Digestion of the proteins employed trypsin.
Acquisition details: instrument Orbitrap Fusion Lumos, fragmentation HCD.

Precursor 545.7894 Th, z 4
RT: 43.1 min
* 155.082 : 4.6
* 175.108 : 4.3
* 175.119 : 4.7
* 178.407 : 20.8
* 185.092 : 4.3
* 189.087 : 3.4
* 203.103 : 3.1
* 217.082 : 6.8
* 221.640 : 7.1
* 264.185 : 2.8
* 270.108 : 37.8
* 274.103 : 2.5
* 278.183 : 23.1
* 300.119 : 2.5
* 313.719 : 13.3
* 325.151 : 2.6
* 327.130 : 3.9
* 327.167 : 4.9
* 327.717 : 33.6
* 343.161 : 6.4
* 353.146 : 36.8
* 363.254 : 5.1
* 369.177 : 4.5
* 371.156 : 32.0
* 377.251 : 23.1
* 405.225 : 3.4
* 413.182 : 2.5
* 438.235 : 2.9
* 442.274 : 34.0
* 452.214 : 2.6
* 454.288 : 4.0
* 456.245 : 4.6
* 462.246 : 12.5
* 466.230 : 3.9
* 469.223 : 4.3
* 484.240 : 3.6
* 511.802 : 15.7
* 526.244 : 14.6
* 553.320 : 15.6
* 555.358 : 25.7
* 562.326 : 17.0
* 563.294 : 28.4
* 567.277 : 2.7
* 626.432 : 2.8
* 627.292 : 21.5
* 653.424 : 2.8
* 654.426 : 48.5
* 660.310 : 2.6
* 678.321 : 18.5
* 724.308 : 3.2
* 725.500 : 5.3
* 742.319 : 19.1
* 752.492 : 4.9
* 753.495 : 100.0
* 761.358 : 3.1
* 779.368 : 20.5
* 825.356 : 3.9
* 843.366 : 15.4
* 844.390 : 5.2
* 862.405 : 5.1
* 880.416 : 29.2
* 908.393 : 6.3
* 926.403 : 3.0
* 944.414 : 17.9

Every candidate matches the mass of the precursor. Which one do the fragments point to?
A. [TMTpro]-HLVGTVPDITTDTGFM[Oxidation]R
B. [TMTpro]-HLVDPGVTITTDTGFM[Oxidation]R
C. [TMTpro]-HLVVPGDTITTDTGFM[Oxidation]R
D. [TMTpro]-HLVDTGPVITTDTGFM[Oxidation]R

Candidate C. Matched b and y ions by option: 14 for A, 15 for B, 18 for C and 14 for D.

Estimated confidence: firm
Marked peaks: 175.12 is y1, 469.22 is y3, 526.24 is y4, 627.29 is y5, 742.32 is y6, 843.37 is y7, 944.41 is y8, 442.27 is b1, 221.64 is b1 2+, 555.36 is b2, 278.18 is b2 2+, 654.43 is b3, 327.72 is b3 2+, 753.50 is b4, 377.25 is b4 2+, 454.29 is b6 2+, 511.80 is b7 2+, 562.33 is b8 2+, 405.23 is y3-CH4SO, 462.25 is y4-CH4SO, 563.29 is y5-CH4SO, 678.32 is y6-CH4SO, 724.31 is y6-H2O, 779.37 is y7-CH4SO, 825.36 is y7-H2O, 413.18 is y7-H2O 2+, 880.42 is y8-CH4SO, 926.40 is y8-H2O, 553.32 is b8-H2O 2+, 626.43 is a3, 725.50 is a4, 155.08 is internal PG, 175.11 is internal TT-CO, 185.09 is internal TT-H2O, 189.09 is internal DT-CO, 203.10 is internal TT, 217.08 is internal DT, 270.11 is internal PGD, 274.10 is internal GDT, 369.18 is internal VPGD, 371.16 is internal PGDT, 484.24 is internal PGDTI